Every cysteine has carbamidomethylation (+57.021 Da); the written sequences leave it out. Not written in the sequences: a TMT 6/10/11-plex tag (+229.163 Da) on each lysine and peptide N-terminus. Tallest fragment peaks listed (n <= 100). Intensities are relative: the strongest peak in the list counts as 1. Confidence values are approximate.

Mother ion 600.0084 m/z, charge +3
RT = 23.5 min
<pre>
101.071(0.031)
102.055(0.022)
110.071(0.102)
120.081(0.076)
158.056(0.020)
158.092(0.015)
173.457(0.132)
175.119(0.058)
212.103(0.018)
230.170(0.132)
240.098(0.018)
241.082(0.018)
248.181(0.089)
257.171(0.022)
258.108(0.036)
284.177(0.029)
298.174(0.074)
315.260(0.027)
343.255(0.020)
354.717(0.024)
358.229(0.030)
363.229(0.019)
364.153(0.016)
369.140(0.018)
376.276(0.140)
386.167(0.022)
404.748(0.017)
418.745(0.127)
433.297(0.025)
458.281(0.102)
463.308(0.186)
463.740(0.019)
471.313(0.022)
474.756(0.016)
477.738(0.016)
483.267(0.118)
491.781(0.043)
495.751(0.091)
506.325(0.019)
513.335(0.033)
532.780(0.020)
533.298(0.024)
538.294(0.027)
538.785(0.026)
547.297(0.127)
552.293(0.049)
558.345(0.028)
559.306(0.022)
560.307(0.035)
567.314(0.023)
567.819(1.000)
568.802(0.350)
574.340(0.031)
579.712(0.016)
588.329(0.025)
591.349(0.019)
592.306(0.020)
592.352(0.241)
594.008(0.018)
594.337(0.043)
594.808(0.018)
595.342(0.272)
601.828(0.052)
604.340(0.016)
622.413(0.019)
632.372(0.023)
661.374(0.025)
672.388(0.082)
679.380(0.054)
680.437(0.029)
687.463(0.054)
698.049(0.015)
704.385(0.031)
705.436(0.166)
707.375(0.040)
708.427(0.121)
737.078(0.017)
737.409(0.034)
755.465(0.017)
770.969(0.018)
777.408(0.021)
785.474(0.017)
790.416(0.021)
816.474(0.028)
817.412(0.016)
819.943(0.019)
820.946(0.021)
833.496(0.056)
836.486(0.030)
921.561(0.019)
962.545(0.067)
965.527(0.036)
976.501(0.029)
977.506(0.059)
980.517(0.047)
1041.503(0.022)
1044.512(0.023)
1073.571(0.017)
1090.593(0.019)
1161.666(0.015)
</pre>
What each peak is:
imm(Q) 101.071
imm(E) 102.055
imm(H) 110.071
tag ion 230.170
b3++ 298.174
a1 315.260
b1 343.255
b4++ 354.717
y1 376.276
internal QEQ 386.167
b5++ 418.745
b2 458.281
y2 463.308
b6-NH3++ 474.756
b6++ 483.267
b7-H2O++ 538.294
b7-NH3++ 538.785
b7++ 547.297
y3-H2O 574.340
y3 592.352
prec-H2O+++ 594.008
prec-NH3+++ 594.337
b3 595.342
y4 705.436
b4 708.427
y5-NH3 816.474
y5 833.496
b5 836.486
y6 962.545
b6 965.527
y7-NH3 1073.571
y7 1090.593
Call: LDHIQEQLESK (99%)
Monoisotopic mass: 1797.0038 Da | Intensity explained: 42% | From protein: Coiled-coil domain-containing protein 150 (CCDC150, Q8NCX0) | Residues: 789-799 | Residues the ladder does not order: none
Likely interfering peptide: VAASNIVQMKDDHDKMFK [z=5] - b3 471.313, b4 558.345, b5 672.388, b6 785.474

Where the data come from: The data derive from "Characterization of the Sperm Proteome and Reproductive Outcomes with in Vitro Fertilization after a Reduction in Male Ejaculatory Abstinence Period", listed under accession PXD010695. The sample derives from Homo sapiens. Conditions of this sample: material: sperm from semen; clinical group: normal. Enzyme used for proteolysis: trypsin. Instrument: Orbitrap Fusion, HCD.